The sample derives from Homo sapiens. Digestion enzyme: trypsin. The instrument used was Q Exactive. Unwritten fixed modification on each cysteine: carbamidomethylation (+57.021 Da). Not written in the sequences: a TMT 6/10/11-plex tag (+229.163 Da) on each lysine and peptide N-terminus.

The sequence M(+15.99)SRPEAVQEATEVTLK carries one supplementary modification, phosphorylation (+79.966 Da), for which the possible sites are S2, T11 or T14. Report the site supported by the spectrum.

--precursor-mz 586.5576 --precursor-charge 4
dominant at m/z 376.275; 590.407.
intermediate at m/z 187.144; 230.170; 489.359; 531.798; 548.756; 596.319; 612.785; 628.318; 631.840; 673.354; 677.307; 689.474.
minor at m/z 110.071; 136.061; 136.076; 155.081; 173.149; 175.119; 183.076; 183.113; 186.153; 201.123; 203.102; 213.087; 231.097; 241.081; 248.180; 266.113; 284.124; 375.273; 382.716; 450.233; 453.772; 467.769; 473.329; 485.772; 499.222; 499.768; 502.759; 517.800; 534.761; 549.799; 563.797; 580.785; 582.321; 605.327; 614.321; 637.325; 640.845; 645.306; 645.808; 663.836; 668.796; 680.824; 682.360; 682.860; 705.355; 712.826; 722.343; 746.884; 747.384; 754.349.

Modified at S2: M(+15.99)S(+79.97)RPEAVQEATEVTLK. The ion evidence from b7++ at 548.756, b8++ at 612.785 and b9++ at 677.307 matches a modified S2 and not a modification on T11. For y3 at 590.407, b8++ at 612.785 and b9++ at 677.307, S2 gives a match and placement on T14 gives none.

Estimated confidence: very high
Annotation:
| m/z | ion |
|---|---|
| 376.28 | y1 |
| 489.36 | y2 |
| 590.41 | y3 |
| 689.47 | y4 |
| 499.22 | b6++ |
| 548.76 | b7++ |
| 612.79 | b8++ |
| 677.31 | b9++ |
| 712.83 | b10++ |
| 450.23 | b6-H3PO4++ |
| 499.77 | b7-H3PO4++ |
| 563.80 | b8-H3PO4++ |
| 628.32 | b9-H3PO4++ |
| 668.80 | b9-NH3++ |
| 663.84 | b10-H3PO4++ |
| 754.35 | b11-H2O++ |
| 183.11 | internal VT-H2O |
| 201.12 | internal VT |
| 203.10 | internal TE-CO |
| 213.09 | internal TE-H2O |
| 231.10 | internal TE |
| 230.17 | intact tag |